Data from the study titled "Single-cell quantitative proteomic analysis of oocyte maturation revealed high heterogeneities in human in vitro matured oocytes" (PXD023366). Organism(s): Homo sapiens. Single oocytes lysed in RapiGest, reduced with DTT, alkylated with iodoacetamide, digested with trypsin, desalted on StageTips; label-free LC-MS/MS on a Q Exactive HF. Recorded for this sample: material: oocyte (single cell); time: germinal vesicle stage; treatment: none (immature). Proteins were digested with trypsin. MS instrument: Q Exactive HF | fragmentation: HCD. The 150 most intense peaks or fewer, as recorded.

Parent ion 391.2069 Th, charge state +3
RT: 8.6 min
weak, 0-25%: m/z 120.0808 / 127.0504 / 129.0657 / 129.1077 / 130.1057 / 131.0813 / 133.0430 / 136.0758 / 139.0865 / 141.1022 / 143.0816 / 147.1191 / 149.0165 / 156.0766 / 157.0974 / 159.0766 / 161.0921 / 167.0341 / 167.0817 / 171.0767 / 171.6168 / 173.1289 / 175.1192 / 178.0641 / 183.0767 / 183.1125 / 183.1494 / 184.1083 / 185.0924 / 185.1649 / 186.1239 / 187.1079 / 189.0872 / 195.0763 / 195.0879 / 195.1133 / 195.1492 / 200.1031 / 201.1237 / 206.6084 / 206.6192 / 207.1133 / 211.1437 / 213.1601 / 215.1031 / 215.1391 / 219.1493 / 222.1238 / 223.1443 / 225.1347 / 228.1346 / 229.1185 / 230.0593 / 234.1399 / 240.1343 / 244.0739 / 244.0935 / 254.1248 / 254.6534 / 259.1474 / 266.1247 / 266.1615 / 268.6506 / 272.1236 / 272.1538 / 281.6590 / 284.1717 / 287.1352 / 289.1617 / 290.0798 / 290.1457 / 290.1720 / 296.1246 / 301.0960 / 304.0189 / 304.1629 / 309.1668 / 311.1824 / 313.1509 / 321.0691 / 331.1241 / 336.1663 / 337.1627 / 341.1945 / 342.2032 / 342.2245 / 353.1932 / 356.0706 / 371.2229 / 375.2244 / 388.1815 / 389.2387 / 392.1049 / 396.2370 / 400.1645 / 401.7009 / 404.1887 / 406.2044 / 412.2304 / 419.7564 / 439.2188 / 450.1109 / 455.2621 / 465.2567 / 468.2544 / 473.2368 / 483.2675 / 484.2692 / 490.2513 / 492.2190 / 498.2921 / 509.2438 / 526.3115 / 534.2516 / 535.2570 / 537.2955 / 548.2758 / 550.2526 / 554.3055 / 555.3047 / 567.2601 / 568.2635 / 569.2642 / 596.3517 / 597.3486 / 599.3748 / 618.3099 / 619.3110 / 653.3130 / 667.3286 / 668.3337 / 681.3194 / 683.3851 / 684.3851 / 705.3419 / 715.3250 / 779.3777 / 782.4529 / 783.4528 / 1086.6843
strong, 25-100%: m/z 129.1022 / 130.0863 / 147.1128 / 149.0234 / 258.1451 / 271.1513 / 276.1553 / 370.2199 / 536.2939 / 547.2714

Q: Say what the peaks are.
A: 129.1022 -> y1-H2O, 370.2199 -> b3, 258.1451 -> y2-H2O, 271.1513 -> b2, 147.1128 -> y1, 547.2714 -> y5, 130.0863 -> y1-NH3, 276.1553 -> y2, 536.2939 -> b5-H2O, 254.1248 -> b2-NH3, 375.2244 -> y3, 618.3099 -> y6, 342.2245 -> a3, 554.3055 -> b5, 705.3419 -> y7, 548.2758 -> y5 M+1, 537.2955 -> b5-H2O M+1, 371.2229 -> b3 M+1, 779.3777 -> b8-H2O, 490.2513 -> y4, 272.1236 -> int. GDV, 225.1347 -> b4-H2O^2, 244.0935 -> int. AGD, 313.1509 -> int. PSAG, 130.1057 -> y1-H2O M+1, 268.6506 -> b5-H2O^2, 526.3115 -> a5, 353.1932 -> b3-NH3, 234.1399 -> b4^2, 259.1474 -> y2-H2O M+1, 272.1538 -> b2 M+1, 401.7009 -> y8^2, 619.3110 -> y6 M+1, 555.3047 -> b5 M+1, 331.1241 -> int. SAGD

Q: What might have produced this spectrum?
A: NRVPSAGDVEK
Reliability: 99%
Alternative assignments: none close